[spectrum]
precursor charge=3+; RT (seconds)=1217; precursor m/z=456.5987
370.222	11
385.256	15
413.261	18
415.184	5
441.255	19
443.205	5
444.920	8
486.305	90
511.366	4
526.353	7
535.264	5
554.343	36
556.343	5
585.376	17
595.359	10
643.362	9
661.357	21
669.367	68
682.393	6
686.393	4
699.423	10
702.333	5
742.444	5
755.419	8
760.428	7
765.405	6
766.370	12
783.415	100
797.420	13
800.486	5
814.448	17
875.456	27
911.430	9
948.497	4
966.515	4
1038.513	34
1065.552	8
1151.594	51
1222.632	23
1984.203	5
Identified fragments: 370.222 = b3; 385.256 = y3; 413.261 = a4; 441.255 = b4; 486.305 = y4; 554.343 = b5; 585.376 = y5; 669.367 = b6; 682.393 = y6-NH3; 699.423 = y6; 755.419 = a7; 765.405 = b7-H2O; 783.415 = b7; 797.420 = y7-NH3; 814.448 = y7; 966.515 = b9-NH3
Hits:
1) RVNALDNVTIPR | 0.99
Theoretical neutral mass: 1366.7681 Da
Precursor mass error: +4.5 ppm
Explained intensity: 61%
Bond coverage: 7 of 11
Observed mass: 1366.774 Da
Looks chimeric with: FALYDVEEQKK [z=3] - 661.357 = y5; 760.428 = y6; 875.456 = y7; 1038.513 = y8; 1151.594 = y9; 1222.632 = y10

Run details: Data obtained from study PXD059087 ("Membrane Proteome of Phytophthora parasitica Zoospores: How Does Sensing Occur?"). The sample is from Phytophthora nicotianae. Sample conditions: material: zoospore flagella membrane fraction; time: zoospore stage; medium: V8 liquid medium, then 2% water agar for 7 days, zoospores released in water; extract: membrane-enriched (Mem-PER), SDS-PAGE gel band in-gel tryptic digest. Enzyme used for proteolysis: trypsin. Tandem mass spectra were obtained on timsTOF Pro.